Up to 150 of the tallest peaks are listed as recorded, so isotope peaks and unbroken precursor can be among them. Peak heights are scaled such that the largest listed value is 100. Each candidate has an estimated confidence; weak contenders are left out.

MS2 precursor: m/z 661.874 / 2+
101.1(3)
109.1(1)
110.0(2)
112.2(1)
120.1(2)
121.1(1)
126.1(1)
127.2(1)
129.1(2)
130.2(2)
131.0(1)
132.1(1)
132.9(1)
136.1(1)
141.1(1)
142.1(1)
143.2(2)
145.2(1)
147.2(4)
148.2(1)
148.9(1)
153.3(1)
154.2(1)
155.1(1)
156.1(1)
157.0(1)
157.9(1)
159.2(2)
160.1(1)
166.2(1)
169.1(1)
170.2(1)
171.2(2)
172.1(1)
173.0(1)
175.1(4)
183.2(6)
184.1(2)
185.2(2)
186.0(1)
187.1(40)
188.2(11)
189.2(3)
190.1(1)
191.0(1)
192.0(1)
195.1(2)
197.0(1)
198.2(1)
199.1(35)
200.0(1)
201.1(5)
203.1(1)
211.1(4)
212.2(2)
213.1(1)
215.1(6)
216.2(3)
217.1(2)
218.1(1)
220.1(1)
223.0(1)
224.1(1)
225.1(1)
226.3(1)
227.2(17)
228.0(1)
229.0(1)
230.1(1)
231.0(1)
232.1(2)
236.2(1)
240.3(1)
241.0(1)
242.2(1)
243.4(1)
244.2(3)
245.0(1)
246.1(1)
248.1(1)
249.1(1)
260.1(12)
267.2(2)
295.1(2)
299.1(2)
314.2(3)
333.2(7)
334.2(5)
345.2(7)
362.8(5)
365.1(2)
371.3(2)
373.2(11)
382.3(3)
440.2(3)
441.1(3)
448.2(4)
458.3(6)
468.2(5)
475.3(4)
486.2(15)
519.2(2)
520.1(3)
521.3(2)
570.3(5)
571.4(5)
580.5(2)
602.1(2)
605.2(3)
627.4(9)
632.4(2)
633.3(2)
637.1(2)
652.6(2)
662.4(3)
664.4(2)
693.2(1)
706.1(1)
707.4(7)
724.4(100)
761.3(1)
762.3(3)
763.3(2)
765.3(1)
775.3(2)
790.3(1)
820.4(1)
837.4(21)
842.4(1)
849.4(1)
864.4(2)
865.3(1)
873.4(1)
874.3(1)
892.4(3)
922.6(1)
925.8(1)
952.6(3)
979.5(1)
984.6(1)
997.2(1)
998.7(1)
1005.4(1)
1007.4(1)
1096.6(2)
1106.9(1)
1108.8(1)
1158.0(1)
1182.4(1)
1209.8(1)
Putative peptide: LISGDIPGPLQGR
Posterior probability: 50%
Alternatives: LLSGDIPGPLQGR, probability 50%
Mass alone cannot separate the I and L versions.
Precursor neutral mass: 1321.733 Da
Ion assignments for the first candidate: 724.4: y7; 199.1: a2; 837.4: y8; 227.2: b2; 486.2: b5; 627.4: y6; 707.4: y7-NH3; 215.1: y2-NH3; 458.3: a5; 468.2: b5-H2O; 362.8: y7^2+; 570.3: y5; 175.1: y1; 952.6: y9; 371.3: b4; 1096.6: y11

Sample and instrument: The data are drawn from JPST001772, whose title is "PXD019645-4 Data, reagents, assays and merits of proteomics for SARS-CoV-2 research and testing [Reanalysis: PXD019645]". Protease used: trypsin. The experiment used Orbitrap Fusion Lumos as its mass spectrometer. MS2 resolution: low (0.5 m/z tolerance).